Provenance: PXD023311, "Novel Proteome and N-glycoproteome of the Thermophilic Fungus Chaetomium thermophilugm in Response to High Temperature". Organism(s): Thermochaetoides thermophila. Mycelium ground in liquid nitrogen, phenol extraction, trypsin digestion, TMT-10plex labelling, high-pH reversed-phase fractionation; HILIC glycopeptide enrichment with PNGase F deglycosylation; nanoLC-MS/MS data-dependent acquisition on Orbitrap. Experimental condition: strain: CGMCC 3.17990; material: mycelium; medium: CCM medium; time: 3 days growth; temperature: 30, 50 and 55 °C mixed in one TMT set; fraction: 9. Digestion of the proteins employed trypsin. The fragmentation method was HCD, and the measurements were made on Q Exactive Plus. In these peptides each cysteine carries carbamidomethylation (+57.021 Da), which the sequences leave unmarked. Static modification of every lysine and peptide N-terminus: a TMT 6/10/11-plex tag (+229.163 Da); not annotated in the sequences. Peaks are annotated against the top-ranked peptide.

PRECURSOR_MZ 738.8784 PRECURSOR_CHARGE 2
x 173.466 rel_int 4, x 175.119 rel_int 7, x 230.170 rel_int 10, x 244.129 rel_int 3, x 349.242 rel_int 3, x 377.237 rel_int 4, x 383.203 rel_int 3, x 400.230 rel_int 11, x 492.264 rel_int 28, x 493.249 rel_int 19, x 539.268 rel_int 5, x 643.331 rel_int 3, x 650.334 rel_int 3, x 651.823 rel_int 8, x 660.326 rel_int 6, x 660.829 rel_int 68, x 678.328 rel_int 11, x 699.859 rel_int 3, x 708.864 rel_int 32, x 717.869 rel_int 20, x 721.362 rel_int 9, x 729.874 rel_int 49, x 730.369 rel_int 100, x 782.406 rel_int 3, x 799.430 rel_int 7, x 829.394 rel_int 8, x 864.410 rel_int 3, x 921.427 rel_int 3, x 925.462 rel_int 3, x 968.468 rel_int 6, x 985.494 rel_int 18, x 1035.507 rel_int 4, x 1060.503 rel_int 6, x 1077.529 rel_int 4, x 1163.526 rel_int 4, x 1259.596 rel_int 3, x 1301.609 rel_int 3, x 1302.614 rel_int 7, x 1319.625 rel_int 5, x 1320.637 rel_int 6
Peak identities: y1 (175.119); intact tag (230.170); y3-NH3 (383.203); y3 (400.230); b7++ (539.268); a4 (650.334); b9++ (651.823); b4-H2O (660.326); b4 (678.328); precursor-H2O++ (729.874); precursor-NH3++ (730.369); y6-NH3 (782.406); y6 (799.430); b5 (864.410); b6 (921.427); b7-NH3 (1060.503); b7 (1077.529); b9 (1302.614)
Putative peptide: YNGNWGRPQR, 0.90
Elemental formula: C62[13C]4H98N21[15N]O17; Precursor mass error: -11.0 ppm; Share of listed intensity explained: 49%; Bonds covered: 5 of 9; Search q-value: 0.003; Source protein: Glucoamylase (CTHT_0020730, G0S3E5); Location: 174-183; Species: Chaetomium thermophilum; Order taken from the database: Y1-N4, P8-Q9